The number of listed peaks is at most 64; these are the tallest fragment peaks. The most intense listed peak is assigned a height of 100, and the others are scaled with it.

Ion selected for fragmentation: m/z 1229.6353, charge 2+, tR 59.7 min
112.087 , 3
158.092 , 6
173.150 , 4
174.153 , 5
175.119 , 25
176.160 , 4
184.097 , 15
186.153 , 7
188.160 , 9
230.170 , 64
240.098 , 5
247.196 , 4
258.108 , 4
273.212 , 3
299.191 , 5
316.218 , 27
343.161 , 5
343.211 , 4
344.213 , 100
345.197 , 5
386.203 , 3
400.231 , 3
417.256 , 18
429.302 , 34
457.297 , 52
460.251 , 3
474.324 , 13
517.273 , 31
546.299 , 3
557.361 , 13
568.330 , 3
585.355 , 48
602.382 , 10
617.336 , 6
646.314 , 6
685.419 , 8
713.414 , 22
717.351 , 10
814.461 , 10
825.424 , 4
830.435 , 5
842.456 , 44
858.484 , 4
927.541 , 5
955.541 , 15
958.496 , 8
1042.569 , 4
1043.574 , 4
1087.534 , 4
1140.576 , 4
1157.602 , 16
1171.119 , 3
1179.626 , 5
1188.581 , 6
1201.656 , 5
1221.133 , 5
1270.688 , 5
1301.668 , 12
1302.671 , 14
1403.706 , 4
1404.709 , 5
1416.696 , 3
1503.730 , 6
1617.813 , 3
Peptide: (+229.16)-NLQQEISDLTEQIAEGGK(+100.02)R
Confidence: 0.90
Modified residues: a TMT 6/10/11-plex tag on the N-terminus and succinylation on K18; Molecular formula: C100[13C]4H173N28[15N]O39; Error: +0.4 ppm; Bonds covered: 17 of 18; Measured neutral mass: 2457.256 Da
Labelled peaks: b(1) 344.213, tag ion 230.170, b(2) 457.297, b(3) 585.355, b(5) 842.456, a(2) 429.302, y(4) 517.273, a(1) 316.218, y(1) 175.119, b(4) 713.414, b(8) 1157.602, b(6) 955.541, y(11) isotope 1302.671, a(3) 557.361, y(11) 1301.668, y(6) 717.351, a(5) 814.461, y(8) 958.496, a(4) 685.419, y(10) 1188.581, y(5) 646.314, y(13) 1503.730, y(1)-NH3 158.092, internal GGK(+100.02) 343.161, internal QE-H2O 240.098, a(6) 927.541, y(7) 830.435, b(9) 1270.688, b(7) isotope 1043.574, b(7) 1042.569, b(8)-NH3 1140.576, b(5)-NH3 825.424, y(9) 1087.534, internal QE 258.108, R-NH3 immonium 112.087, y(3) 460.251, y(2)-NH3 386.203, b(3)-NH3 568.330, y(12) 1416.696

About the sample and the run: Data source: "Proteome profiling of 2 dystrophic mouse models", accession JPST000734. This sample is of Mus musculus origin. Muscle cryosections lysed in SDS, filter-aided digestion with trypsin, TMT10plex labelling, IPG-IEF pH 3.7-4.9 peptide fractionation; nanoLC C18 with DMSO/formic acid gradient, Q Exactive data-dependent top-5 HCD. Sample conditions: strain: C57BL/6 background; material: tibialis anterior muscle; health: mixed: healthy and Duchenne muscular dystrophy models; time: 16 weeks of age; multiplexed genotypes: wild type, mdx, mdx52 (3 mice each); fraction: IEF fraction 12. The protein sample was treated with trypsin for digestion. The spectra come from Q Exactive, and fragmentation was by HCD.